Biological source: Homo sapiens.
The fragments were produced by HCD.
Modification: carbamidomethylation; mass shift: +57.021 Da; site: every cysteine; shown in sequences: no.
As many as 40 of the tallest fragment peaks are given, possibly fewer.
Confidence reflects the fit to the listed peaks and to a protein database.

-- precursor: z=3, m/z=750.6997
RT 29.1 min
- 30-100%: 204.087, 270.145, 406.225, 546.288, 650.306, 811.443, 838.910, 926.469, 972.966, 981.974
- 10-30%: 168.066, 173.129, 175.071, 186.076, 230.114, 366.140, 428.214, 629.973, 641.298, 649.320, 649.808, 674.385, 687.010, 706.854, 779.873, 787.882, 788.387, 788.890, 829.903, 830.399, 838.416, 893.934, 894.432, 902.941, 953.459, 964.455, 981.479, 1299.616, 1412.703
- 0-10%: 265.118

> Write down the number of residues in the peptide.
Its length is 20 residues.

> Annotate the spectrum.
b2 175.071
internal TQ 230.114
internal TY 265.118
b3-H2O 270.145
y7(2+) 406.225
b5-H2O 428.214
y5 546.288
y11-H2O(2+) 641.298
y11(2+) 650.306
y6 674.385
y12(2+) 706.854
y13-NH3(2+) 779.873
y13(2+) 788.387
y13(2+) M+1 788.890
y7 811.443
y14-H2O(2+) 829.903
y14-NH3(2+) 830.399
y14(2+) 838.910
y15-H2O(2+) 893.934
y15-NH3(2+) 894.432
y15(2+) 902.941
y8 926.469
y16(2+) 953.459
y17-H2O(2+) 972.966
y17(2+) 981.974
y11 1299.616
y12 1412.703

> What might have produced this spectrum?
1. SSLGTQTYICNVN[Deamidated]HKPSNTK | 99%

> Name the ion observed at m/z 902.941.
Peak at m/z 902.941, assigned y15(2+): the last 15 residues (QTYICNVNHKPSNTK), charge 2+.